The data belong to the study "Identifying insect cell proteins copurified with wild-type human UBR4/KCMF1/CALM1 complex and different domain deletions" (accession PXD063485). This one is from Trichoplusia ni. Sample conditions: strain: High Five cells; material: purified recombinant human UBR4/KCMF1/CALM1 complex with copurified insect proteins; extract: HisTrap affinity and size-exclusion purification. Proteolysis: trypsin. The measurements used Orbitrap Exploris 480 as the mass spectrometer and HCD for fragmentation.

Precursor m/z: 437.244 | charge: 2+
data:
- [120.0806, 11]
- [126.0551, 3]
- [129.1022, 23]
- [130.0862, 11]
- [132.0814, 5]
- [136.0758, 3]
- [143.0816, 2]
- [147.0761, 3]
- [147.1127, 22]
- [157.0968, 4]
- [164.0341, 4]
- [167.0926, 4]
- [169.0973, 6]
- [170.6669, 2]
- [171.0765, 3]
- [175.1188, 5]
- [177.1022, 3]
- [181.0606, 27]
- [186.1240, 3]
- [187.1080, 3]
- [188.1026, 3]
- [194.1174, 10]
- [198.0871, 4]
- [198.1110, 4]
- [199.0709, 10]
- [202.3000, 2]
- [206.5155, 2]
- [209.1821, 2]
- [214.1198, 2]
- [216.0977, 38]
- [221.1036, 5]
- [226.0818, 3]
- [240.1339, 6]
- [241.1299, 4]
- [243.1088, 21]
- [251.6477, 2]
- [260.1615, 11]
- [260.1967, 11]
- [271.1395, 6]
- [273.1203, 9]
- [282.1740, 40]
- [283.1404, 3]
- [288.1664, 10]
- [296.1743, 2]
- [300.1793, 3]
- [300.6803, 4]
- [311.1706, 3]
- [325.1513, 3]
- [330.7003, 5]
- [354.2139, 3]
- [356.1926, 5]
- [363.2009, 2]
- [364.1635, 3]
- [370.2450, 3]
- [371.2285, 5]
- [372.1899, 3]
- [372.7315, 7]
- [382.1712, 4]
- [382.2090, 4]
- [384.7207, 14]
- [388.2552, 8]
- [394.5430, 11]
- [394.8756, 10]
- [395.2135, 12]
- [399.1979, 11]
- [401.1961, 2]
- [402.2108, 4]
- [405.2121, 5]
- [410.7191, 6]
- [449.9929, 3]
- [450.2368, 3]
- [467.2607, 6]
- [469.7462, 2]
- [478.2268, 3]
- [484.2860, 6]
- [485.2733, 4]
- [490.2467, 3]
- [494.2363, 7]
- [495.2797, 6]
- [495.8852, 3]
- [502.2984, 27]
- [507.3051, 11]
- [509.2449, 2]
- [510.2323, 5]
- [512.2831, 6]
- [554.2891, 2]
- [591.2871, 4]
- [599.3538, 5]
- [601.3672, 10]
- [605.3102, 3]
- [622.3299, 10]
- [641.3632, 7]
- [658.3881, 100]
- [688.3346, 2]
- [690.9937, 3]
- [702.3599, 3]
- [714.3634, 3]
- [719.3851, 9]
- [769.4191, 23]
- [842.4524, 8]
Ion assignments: 147.1127 -> y1 +K | 260.1967 -> y2 +L | 388.2552 -> y3 +Q | 502.2984 -> y4 +N | 601.3672 -> y5 +V | 658.3881 -> y6 +G | 216.0977 -> b2 +SQ | 273.1203 -> b3 +G | 372.1899 -> b4 +V | 129.1022 -> y1-H2O | 130.0862 -> y1-NH3 | 370.2450 -> y3-H2O | 371.2285 -> y3-NH3 | 484.2860 -> y4-H2O | 485.2733 -> y4-NH3 | 641.3632 -> y6-NH3 | 769.4191 -> y7-NH3 | 198.0871 -> b2-H2O | 199.0709 -> b2-NH3 | 188.1026 -> a2 | 271.1395 -> internal GVN | 356.1926 -> internal NQL | 399.1979 -> internal QGVN
Putative IDs:
1) SQGVNQLK - 99%
Modified residues: none; Formula: C36H64N12O13; Theoretical neutral mass: 872.4716 Da; Cleavages seen: 6 of 7; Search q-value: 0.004